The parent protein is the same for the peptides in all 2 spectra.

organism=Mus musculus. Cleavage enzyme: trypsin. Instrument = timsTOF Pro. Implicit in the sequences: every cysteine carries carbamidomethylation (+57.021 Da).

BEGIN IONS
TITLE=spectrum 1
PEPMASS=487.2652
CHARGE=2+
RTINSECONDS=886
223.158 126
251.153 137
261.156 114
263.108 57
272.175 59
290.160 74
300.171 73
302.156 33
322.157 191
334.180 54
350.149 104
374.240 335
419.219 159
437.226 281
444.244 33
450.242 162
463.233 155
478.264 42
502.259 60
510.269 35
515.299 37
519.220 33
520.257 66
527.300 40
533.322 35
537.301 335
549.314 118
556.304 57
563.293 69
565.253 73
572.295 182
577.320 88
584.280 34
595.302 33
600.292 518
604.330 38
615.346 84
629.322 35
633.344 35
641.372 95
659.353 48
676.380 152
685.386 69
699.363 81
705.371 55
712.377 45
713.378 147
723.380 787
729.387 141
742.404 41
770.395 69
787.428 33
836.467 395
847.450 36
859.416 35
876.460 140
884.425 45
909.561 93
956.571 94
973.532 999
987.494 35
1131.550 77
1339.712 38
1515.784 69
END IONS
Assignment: HIWYIGGK (99%)
Identified fragments:
a2: 223.158
b2: 251.153
y3: 261.156
internal IW-CO: 272.175
internal IW: 300.171
internal WY-CO: 322.157
internal WY: 350.149
y4: 374.240
b3-H2O: 419.219
b3: 437.226
internal IWY: 463.233
precursor-H2O^2+: 478.264
internal WYIG: 520.257
y5: 537.301
a4: 572.295
b4: 600.292
a5: 685.386
b5: 713.378
y6: 723.380
a6: 742.404
b6: 770.395
y7: 836.467

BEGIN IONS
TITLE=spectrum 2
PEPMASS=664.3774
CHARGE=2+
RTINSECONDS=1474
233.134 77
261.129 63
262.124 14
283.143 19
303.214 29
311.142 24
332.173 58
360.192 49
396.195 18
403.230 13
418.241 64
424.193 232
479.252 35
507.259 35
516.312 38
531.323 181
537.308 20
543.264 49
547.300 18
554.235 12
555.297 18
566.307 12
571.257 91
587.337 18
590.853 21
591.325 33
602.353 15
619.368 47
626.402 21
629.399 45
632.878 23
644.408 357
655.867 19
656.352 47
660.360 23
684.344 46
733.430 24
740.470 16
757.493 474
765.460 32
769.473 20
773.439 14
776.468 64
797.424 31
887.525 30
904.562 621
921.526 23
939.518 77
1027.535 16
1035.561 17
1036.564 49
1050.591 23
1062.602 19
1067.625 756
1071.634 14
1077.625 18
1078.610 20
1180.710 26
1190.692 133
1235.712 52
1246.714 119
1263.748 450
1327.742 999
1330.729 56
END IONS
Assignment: M[+15.9949]IYFLLLDRK (99%)
Identified fragments:
a2: 233.134
b2: 261.129
y2: 303.214
b3-CH4SO: 360.192
a3: 396.195
y3: 418.241
b3: 424.193
b4-CH4SO: 507.259
y4: 531.323
internal IYFL: 537.308
a4: 543.264
b4: 571.257
y9^2+: 590.853
b9^2+: 591.325
y5-H2O: 626.402
y5: 644.408
precursor-NH3^2+: 655.867
a5: 656.352
b5: 684.344
b6-CH4SO: 733.430
y6-NH3: 740.470
y6: 757.493
b6: 797.424
y7-NH3: 887.525
y7: 904.562
y8-NH3: 1050.591
y8: 1067.625
y9: 1180.710
precursor: 1327.742

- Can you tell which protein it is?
  Serine/threonine-protein kinase BRSK2 (Brsk2, Q69Z98).

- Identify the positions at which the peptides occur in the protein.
  HIWYIGGK (268-275), MIYFLLLDRK (333-342).

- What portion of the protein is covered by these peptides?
  They cover 2% of the protein, 18 of its 735 residues.